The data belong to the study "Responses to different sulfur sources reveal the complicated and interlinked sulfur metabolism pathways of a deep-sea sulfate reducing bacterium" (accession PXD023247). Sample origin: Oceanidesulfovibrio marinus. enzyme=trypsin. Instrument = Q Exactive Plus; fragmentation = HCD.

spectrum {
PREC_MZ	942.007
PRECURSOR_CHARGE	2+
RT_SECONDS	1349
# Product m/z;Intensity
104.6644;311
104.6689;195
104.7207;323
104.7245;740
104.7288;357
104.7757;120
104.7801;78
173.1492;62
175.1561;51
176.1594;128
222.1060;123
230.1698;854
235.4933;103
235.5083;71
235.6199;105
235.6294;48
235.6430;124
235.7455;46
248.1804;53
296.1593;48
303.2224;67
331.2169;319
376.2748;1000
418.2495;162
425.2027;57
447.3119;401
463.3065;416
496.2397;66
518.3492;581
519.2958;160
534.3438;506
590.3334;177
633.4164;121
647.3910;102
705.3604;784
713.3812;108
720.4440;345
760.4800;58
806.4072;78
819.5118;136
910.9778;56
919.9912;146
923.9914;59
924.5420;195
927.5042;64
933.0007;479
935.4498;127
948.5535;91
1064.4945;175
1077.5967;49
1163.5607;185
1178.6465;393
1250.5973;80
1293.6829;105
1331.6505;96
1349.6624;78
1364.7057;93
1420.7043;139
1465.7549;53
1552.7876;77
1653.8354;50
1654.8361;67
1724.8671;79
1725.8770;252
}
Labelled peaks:
* 376.2748 = y1+
* 463.3065 = y2+
* 534.3438 = y3+
* 633.4164 = y4+
* 720.4440 = y5+
* 819.5118 = y6+
* 948.5535 = y7+
* 1077.5967 = y8+
* 1178.6465 = y9+
* 1364.7057 = y11+
* 1465.7549 = y12+
* 1552.7876 = y13+
* 331.2169 = b1+
* 418.2495 = b2+
* 519.2958 = b3+
* 590.3334 = b4+
* 705.3604 = b5+
* 806.4072 = b6+
* 935.4498 = b7+
* 1064.4945 = b8+
* 1163.5607 = b9+
* 1250.5973 = b10+
* 1349.6624 = b11+
* 1420.7043 = b12+
* 1331.6505 = b11-H2O+
* 303.2224 = a1+
* 933.0007 = precursor-H2O++
* 230.1698 = tag ion
Proposed sequence: [TMT6plex]-TSTADTEEVSVASK[TMT6plex]
Estimated confidence: 99%
Modifications: a TMT 6/10/11-plex tag on the N-terminus and a TMT 6/10/11-plex tag on K14; Elemental formula: C73[13C]8H137N17[15N]2O31; Theoretical neutral mass: 1881.9937 Da; Share of listed intensity explained: 57%; Bonds covered: 13 of 13; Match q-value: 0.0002; Observed mass: 1881.999 Da; Order not fixed by the main ion series: none